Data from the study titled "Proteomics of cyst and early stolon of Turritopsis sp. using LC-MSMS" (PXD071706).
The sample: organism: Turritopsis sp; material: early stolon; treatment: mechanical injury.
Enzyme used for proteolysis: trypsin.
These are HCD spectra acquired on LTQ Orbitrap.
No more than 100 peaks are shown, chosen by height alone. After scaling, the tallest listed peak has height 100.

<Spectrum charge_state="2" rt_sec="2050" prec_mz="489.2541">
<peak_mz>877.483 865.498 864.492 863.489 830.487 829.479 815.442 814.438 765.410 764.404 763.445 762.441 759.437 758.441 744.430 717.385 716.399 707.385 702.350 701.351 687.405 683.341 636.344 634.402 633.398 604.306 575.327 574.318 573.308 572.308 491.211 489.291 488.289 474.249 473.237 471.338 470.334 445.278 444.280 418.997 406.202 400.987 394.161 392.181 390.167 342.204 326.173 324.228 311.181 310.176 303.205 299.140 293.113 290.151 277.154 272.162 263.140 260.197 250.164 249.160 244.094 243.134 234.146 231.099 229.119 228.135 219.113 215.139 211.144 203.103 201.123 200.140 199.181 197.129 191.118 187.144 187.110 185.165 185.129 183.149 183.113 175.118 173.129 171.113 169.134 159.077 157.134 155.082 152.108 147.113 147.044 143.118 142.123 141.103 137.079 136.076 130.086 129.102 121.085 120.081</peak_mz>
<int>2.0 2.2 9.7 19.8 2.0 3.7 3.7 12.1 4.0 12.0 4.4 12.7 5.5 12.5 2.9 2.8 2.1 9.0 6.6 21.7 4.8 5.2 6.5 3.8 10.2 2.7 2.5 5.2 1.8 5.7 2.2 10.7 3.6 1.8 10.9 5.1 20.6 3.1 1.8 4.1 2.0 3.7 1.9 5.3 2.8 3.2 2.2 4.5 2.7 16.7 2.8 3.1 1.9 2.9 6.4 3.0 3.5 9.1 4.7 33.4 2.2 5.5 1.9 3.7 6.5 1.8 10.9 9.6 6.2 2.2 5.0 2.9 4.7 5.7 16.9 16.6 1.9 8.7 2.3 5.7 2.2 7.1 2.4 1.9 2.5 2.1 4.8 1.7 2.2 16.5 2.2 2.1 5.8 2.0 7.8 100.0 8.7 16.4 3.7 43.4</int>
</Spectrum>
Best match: YLEVYYK
Posterior probability: 99%
Molecular formula: C49H68N8O13; Calculated mass: 976.4906 Da; Mass error: +3.1 ppm; Bonds covered: 6 of 6; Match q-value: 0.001; Precursor neutral mass: 976.494 Da; Residues the ladder does not order: none
Matched peaks:
| m/z | ion |
|---|---|
| 136.076 | imm(Y) |
| 249.160 | a2 |
| 701.351 | y5 |
| 310.176 | y2 |
| 147.113 | y1 |
| 129.102 | y1-H2O |
| 814.438 | y6 |
| 473.237 | y3 |
| 130.086 | y1-NH3 |
| 137.079 | imm(Y) iso1 |
| 702.350 | y5 iso1 |
| 277.154 | b2 |
| 572.308 | y4 |
| 392.181 | internal-EVY |
| 683.341 | y5-H2O |
| 250.164 | a2 iso1 |
| 815.442 | y6 iso1 |
| 342.204 | internal-LEV |
| 311.181 | y2 iso1 |
| 406.202 | b3 |
| 573.308 | y4 iso1 |